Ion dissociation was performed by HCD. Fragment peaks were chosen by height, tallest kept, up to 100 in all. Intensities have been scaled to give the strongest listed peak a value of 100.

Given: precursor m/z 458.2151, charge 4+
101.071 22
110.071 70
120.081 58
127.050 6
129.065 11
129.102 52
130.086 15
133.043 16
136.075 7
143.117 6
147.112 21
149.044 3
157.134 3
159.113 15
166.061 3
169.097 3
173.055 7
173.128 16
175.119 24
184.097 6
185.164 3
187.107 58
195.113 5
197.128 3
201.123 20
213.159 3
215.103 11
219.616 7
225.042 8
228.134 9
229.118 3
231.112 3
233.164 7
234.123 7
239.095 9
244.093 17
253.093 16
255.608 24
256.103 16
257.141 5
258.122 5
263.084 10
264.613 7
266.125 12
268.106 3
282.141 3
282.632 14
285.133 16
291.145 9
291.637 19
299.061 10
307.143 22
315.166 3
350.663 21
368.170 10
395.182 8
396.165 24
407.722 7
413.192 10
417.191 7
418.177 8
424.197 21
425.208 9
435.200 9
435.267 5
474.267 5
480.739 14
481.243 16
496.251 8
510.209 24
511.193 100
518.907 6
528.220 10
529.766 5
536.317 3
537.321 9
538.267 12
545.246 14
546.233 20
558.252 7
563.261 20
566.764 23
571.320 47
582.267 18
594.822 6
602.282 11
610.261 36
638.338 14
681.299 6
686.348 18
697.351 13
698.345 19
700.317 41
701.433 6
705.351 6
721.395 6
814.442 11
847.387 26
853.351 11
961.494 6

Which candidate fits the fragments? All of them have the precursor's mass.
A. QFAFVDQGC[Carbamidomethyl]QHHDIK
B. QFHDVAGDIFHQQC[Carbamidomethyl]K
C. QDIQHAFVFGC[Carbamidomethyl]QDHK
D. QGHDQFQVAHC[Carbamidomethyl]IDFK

Answer: B

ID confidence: 0.99
Explained peaks:
mz,ion
101.071,a(1)
110.071,Imm-H
120.081,Imm-F
129.065,AG internal
129.102,y(1)-H2O
130.086,y(1)-NH3
133.043,Imm-C(cam)
147.112,y(1)
173.055,GD internal
187.107,DV-CO internal
201.123,DI-CO internal
215.103,DV internal
228.134,VAG internal
229.118,DI internal
244.093,AGD internal
253.093,HD internal
255.608,b(4)-H2O^2
256.103,b(4)-NH3^2
257.141,FH-CO internal
258.122,b(2)-H2O
264.613,b(4)^2
266.125,HQ internal
285.133,FH internal
307.143,y(2)
350.663,y(5)^2
395.182,b(3)-H2O
396.165,b(3)-NH3
413.192,b(3)
417.191,y(3)-H2O
418.177,y(3)-NH3
424.197,y(6)^2
435.200,y(3)
480.739,y(7)^2
481.243,y(7)^2 M+1
510.209,b(4)-H2O
511.193,b(4)-NH3
518.907,y(13)^3
528.220,b(4)
545.246,y(4)-H2O
546.233,y(4)-NH3
558.252,y(9)-NH3^2
563.261,y(4)
566.764,y(9)^2
602.282,y(10)^2
610.261,b(5)-NH3
681.299,b(6)-NH3
700.317,y(5)
847.387,y(6)
853.351,b(8)-NH3